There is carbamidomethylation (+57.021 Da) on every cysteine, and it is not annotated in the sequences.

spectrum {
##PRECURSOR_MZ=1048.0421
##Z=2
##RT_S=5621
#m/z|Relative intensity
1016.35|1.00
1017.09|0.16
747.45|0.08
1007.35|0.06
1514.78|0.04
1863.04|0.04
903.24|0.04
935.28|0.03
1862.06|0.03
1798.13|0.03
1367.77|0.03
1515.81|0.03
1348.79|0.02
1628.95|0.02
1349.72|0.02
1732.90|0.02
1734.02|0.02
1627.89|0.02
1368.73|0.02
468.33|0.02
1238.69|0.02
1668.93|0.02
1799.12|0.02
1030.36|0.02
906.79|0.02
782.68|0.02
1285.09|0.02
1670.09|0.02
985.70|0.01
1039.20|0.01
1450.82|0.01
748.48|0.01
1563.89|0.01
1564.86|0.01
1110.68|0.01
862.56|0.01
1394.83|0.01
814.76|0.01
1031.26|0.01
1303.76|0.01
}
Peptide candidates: {"ILGAILFEQTM[Oxidation]DREVESK": "99%"}
Molecular formula: C91H151N23O31S; Theoretical neutral mass: 2094.0667 Da; Error: +1.4 ppm; Matched intensity: 20%; Bond coverage: 8 of 17; From protein: Fructose-bisphosphate aldolase class 1 (fda, A6QK93); Observed mass: 2094.070 Da; Residues whose order the peaks leave open: G3-L6, E8-Q9, T10-M11, R13-V15, S17-K18
Annotated peaks: 747.45 [y6]; 748.48 [y6 13C]; 862.56 [y7]; 935.28 [y16^2]; 985.70 [b9]; 1348.79 [b12]; 1367.77 [y11]; 1368.73 [y11 13C]; 1514.78 [y12]; 1515.81 [y12 13C]; 1732.90 [b15]; 1734.02 [b15 13C]; 1862.06 [b16]; 1863.04 [b16 13C]

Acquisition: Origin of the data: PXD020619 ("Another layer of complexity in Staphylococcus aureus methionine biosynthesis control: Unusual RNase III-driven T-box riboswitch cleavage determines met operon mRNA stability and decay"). Species: Staphylococcus aureus subsp. aureus str. Newman. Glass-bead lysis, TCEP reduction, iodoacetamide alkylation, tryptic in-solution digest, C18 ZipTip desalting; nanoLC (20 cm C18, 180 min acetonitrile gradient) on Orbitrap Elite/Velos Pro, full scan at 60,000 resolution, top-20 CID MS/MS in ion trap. The sample: strain: Newman; material: cells; medium: chemically defined medium without methionine; treatment: methionine addition after methionine deprivation; dose: 10 mM methionine; time: 60 min after methionine addition; method: Orbitrap Elite, label-free. The peptides result from digestion with trypsin. Fragmentation used: CID. MS2 resolution: low (0.5 m/z tolerance).